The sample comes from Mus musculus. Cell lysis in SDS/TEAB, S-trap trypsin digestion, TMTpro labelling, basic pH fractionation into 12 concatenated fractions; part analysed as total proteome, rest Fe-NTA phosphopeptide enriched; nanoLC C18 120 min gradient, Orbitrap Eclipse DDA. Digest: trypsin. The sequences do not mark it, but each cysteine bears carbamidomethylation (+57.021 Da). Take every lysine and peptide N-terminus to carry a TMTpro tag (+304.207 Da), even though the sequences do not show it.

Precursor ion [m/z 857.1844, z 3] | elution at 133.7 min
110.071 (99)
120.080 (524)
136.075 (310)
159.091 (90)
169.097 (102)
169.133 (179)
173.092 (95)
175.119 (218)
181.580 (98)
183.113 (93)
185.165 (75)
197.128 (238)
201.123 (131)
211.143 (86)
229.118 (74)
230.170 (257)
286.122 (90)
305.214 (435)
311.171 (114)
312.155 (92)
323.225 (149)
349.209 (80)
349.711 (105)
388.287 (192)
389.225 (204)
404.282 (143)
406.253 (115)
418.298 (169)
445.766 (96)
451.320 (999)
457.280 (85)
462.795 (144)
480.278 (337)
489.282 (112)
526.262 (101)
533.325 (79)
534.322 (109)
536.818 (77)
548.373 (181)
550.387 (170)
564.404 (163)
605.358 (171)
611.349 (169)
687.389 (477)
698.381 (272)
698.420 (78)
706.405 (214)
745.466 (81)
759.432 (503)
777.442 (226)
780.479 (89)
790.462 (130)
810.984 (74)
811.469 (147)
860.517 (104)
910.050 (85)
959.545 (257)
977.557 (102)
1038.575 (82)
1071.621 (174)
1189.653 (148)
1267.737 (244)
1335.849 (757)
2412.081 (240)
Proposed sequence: SAAATALSLLVPVFIISCK - firm, 99%
PTMs: only the fixed ones | Formula: C106[13C]14H203N23[15N]4O31S | Calculated monoisotopic mass: 2568.5210 Da | Cleavages seen: 11 of 18 | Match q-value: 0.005 | Protein: Focadhesin (Focad, A2AKG8) | Taxon: Mus musculus | Measured neutral mass: 2568.531 Da | Order not fixed by the main ion series: S1-A3, L7-S8, L9-V11, P12-V13, F14-I15
Marked peaks: F immonium at 120.080 | tag ion at 305.214 | y1 at 451.320 | PVFI internal at 457.280 | b3 at 534.322 | b4 at 605.358 | y2 at 611.349 | y3 at 698.381 | b5 at 706.405 | b6-18 at 759.432 | b6 at 777.442 | y4 at 811.469 | b8-18 at 959.545 | b8 at 977.557 | y6 at 1071.621 | y8 at 1267.737